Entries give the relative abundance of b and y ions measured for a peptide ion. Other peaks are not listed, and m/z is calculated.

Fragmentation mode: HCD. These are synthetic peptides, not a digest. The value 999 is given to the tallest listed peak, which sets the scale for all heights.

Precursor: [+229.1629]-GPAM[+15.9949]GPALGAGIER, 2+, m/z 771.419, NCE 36
175.119	999	y1
287.192	859	b1
304.162	90	y2
384.244	80	b2
417.246	50	y3
455.282	420	b3
474.267	110	y4
545.304	70	y5
602.317	400	b4
628.327	30	y13^2+
659.338	120	b5
715.410	110	y7
786.447	60	y8
827.428	150	b7
883.500	300	y9
940.512	619	b8
997.534	90	b9
1068.571	70	b10
1125.592	70	b11
1255.646	40	y13
1367.719	50	b13

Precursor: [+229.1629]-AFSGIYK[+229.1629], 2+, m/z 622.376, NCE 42
301.207	999	b1
376.276	629	y1
448.276	370	b2
535.308	220	b3
539.339	519	y2
592.329	509	b4
652.423	70	y3
705.413	290	b5
709.445	160	y4
796.477	180	y5
868.477	90	b6
943.545	140	y6

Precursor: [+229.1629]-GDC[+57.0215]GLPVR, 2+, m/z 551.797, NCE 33
175.119	999	y1
274.187	20	y2
287.192	50	b1
371.240	180	y3
402.219	649	b2
484.324	20	y4
541.346	60	y5
562.249	40	b3
619.271	230	b4
701.376	400	y6
732.355	529	b5
816.403	20	y7
829.408	40	b6
928.476	150	b7

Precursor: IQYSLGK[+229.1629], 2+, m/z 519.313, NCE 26
242.150	879	b2
376.276	300	y1
398.742	30	y5^2+
405.213	140	b3
433.297	799	y2
462.771	50	y6^2+
492.245	100	b4
546.381	260	y3
633.413	480	y4
796.477	999	y5

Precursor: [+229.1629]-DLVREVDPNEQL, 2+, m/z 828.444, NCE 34
132.102	10	y1
260.160	10	y2
345.197	80	b1
458.281	40	b2
471.285	30	b6^2+
528.798	999	b7^2+
557.350	40	b3
577.324	20	b8^2+
600.299	60	y5
634.346	50	b9^2+
698.867	110	b10^2+
762.896	80	b11^2+
842.493	10	b5
941.562	20	b6
1056.589	150	b7
1267.684	10	b9
1311.690	10	y11
1396.727	10	b10

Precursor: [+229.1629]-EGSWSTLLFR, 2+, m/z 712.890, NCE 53
175.119	999	y1
322.187	160	y2
359.213	440	b1
416.234	340	b2
435.271	80	y3
503.266	729	b3
548.355	50	y4
649.403	20	y5
689.346	220	b4
736.435	30	y6
776.378	230	b5
877.425	70	b6
922.515	10	y7
1066.568	20	y9

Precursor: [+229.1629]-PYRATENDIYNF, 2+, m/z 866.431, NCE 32
166.086	30	y1
280.129	70	y2
443.193	30	y3
474.261	30	b6^2+
490.286	10	b2
531.282	20	b7^2+
588.796	999	b8^2+
645.338	280	b9^2+
726.870	210	b10^2+
783.891	240	b11^2+
818.472	10	b5
947.515	30	b6
1061.558	20	b7
1176.585	340	b8
1289.669	130	b9
1452.732	60	b10

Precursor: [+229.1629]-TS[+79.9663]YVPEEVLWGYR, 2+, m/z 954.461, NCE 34
175.119	290	y1
331.218	410	b1
395.204	160	y3
498.216	180	b2
581.283	160	y4
661.280	70	b3
694.367	110	y5
760.348	719	b4
793.436	220	y6
922.478	200	y7
986.443	40	b6
1051.521	40	y8
1115.486	60	b7
1148.573	999	y9
1214.554	50	b8
1247.642	180	y10
1327.638	40	b9
1410.705	200	y11

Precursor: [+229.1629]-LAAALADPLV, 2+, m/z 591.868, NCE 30
231.170	50	y2
328.223	320	y3
343.254	30	b1
414.291	30	b2
443.250	40	y4
485.328	60	b3
556.366	270	b4
669.450	190	b5
740.487	160	b6
855.514	999	b7
1065.651	10	b9

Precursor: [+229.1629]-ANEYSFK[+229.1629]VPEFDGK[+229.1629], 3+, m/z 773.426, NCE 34
301.207	160	b1
376.276	60	y1
415.250	60	b2
433.297	899	y2
461.248	30	y6^2+
544.293	180	b3
548.324	210	y3
649.861	999	b7^2+
689.411	20	y8^2+
695.393	210	y4
699.395	889	b8^2+
707.356	80	b4
762.945	60	y9^2+
794.388	80	b5
806.461	110	y10^2+
812.443	250	b10^2+
824.435	60	y5
885.977	70	b11^2+
887.993	90	y11^2+
921.488	929	y6
941.457	90	b6
943.490	440	b12^2+
952.514	20	y12^2+
1009.535	80	y13^2+
1020.556	90	y7
1298.714	70	b7
1397.783	60	b8

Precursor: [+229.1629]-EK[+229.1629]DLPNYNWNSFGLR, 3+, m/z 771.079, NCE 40
175.119	190	y1
288.203	20	y2
345.224	40	y3
358.739	30	b2^2+
359.213	70	b1
416.252	999	b3^2+
472.794	120	b4^2+
492.293	40	y4
521.321	50	b5^2+
578.342	170	b6^2+
579.325	80	y5
659.874	40	b7^2+
693.368	100	y6
716.895	80	b8^2+
831.498	180	b3
879.447	80	y7
944.582	30	b4
993.490	60	y8
1155.677	20	b6
1156.553	30	y9
1270.596	20	y10
1367.649	70	y11
1480.733	30	y12

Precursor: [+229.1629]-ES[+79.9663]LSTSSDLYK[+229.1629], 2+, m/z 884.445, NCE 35
359.213	739	b1
376.276	999	y1
526.211	110	b2
539.339	519	y2
652.423	989	y3
767.450	180	y4
854.482	170	y5
941.514	250	y6
1042.562	200	y7
1116.466	70	b8
1129.594	280	y8
1242.678	160	y9

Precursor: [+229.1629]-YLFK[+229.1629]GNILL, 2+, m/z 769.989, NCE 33
245.186	20	y2
393.234	190	b1
505.826	150	b4^2+
506.318	150	b2
534.336	50	b5^2+
591.358	659	b6^2+
647.900	999	b7^2+
653.386	60	b3
704.442	999	b8^2+
886.592	50	y6
1033.661	60	y7
1146.745	70	y8
1181.708	10	b6